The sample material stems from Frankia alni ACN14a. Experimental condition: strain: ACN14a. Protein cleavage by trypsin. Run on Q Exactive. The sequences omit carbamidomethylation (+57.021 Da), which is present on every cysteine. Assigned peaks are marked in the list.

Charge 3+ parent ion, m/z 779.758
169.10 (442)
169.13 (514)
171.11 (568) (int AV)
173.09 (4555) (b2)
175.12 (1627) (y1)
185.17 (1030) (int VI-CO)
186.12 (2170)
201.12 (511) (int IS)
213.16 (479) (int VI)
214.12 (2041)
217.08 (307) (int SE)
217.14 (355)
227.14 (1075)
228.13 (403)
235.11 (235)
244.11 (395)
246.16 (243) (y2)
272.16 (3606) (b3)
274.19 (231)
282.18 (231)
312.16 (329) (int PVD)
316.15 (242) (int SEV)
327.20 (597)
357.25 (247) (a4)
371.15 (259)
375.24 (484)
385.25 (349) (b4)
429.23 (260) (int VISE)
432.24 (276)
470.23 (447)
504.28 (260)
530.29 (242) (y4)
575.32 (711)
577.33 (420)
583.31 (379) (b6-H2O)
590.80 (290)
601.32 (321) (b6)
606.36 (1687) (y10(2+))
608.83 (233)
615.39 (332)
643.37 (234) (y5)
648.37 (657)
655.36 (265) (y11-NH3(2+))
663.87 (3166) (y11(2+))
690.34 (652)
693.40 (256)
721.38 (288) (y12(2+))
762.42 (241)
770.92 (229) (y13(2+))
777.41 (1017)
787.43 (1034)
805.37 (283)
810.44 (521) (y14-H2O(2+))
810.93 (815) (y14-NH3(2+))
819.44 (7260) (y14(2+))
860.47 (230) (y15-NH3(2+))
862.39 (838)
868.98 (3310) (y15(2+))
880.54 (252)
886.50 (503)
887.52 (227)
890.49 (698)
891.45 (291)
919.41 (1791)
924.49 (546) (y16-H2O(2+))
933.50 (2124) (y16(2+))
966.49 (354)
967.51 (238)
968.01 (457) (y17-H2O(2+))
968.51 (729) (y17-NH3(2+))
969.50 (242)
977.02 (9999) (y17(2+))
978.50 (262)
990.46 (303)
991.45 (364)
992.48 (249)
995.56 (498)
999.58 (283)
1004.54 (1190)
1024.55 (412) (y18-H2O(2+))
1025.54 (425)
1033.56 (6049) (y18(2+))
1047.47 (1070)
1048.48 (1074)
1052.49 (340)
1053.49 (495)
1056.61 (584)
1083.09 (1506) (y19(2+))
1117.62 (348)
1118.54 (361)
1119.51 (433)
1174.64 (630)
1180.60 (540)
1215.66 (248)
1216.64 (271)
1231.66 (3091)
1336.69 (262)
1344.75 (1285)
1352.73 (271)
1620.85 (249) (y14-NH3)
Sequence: TAVISEVPVDDRELAVLFHAR
Conf.: 99%
Mods: none | Molecular formula: C104H169N29O32 | Calculated mass: 2336.2488 Da | Bonds covered: 14 of 20 | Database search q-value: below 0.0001 | Protein match: Band 7 domain-containing protein (FRAAL0512, Q0RTB4) | Location: 44-64 | Precursor neutral mass: 2336.252 Da
Apparently also in the isolation window: NVIGGLNLEATLTSR, charge 2, m/z 779.44; its peaks: 214.12 b2; 327.20 b3; 577.33 y5; 648.37 y6; 777.41 y7; 1004.54 y9; 1117.62 y10; 1174.64 y11; 1231.66 y12; 1344.75 y13